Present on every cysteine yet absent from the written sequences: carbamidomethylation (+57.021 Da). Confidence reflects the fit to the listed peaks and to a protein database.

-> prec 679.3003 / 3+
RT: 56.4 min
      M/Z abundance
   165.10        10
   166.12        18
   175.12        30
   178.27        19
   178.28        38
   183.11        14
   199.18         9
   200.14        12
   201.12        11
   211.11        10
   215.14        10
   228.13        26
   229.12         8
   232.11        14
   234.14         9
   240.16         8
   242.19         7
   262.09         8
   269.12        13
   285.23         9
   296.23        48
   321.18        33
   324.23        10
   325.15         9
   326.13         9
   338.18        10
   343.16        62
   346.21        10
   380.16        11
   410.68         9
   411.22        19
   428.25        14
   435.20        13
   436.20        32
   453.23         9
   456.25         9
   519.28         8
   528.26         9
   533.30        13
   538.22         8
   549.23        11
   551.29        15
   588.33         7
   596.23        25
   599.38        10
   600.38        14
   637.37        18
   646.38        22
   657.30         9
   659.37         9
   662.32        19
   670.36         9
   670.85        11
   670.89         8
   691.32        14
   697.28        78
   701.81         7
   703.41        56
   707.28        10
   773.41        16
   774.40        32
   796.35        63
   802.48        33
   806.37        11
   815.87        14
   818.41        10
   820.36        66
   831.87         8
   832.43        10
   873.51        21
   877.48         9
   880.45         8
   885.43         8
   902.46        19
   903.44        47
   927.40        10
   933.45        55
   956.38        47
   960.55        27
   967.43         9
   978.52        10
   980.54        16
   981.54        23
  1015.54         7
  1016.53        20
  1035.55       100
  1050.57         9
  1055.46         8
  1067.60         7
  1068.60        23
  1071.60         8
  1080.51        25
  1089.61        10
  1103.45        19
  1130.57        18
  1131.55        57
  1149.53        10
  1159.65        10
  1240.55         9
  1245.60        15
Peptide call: LYGHGYEIFCVTCN[Deamidated]SSK (99%)
Mods: deamidation on N14; Bonds covered: 11 of 16; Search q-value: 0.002; Measured neutral mass: 2034.879 Da
Peak labels: 234.14 -> y2, 321.18 -> y3, 410.68 -> b7++, 436.20 -> y4, 528.26 -> b5, 596.23 -> y5, 691.32 -> b6, 697.28 -> y6, 796.35 -> y7, 820.36 -> b7, 933.45 -> b8, 956.38 -> y8, 1080.51 -> b9, 1103.45 -> y9, 1240.55 -> b10

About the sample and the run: The proteins were cleaved with trypsin. Spectrometer: Orbitrap Fusion Lumos.